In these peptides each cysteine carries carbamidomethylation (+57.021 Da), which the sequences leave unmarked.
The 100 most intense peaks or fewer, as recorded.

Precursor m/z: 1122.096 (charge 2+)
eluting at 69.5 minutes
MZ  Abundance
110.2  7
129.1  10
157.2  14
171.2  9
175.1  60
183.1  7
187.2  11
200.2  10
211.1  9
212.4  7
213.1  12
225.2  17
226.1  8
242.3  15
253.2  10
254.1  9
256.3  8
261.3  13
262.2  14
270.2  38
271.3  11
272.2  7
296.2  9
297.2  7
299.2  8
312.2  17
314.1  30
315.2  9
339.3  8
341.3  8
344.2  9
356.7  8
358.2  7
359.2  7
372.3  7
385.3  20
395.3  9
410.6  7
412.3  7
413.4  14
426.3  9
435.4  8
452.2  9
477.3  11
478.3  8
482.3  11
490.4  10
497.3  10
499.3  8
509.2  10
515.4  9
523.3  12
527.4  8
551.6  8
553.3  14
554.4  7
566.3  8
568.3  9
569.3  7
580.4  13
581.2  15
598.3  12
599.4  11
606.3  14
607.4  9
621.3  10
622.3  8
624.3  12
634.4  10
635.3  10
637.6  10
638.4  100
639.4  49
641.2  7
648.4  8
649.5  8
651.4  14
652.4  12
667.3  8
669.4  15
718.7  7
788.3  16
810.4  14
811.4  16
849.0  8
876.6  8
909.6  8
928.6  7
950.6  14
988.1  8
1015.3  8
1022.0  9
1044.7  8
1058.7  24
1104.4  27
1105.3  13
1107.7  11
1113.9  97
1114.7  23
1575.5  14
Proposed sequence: RLPGVDIAQSGGAGQNSSIFIR
How sure: 0.90
Mods: none | Elemental formula: C96H159N31O31 | Matched intensity: 33% | Precursor neutral mass: 2242.177 Da | Order not fixed by the main ion series: R1-L2, P3-V5, I7-Q9, S10-I19, F20-I21
Fragment ions:
| m/z | ion |
|---|---|
| 129.1 | a1 |
| 157.2 | y1-18 |
| 175.1 | y1 |
| 242.3 | a2 |
| 253.2 | b2-17 |
| 270.2 | b2 |
| 339.3 | a3 |
| 435.4 | y3 |
| 523.3 | b5 |
| 621.3 | b6-17 |
| 638.4 | b6 |
| 639.4 | b6 13C |
| 950.6 | b9 |
| 1113.9 | p-17^2+ |

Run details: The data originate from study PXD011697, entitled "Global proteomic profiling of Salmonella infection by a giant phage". Experimental condition: organism: Salmonella enterica serovar Typhimurium; material: cells; medium: M9CA medium with glucose. The digesting enzyme was trypsin. Data were collected on Orbitrap Fusion Lumos. Fragment tolerance: 0.5 m/z.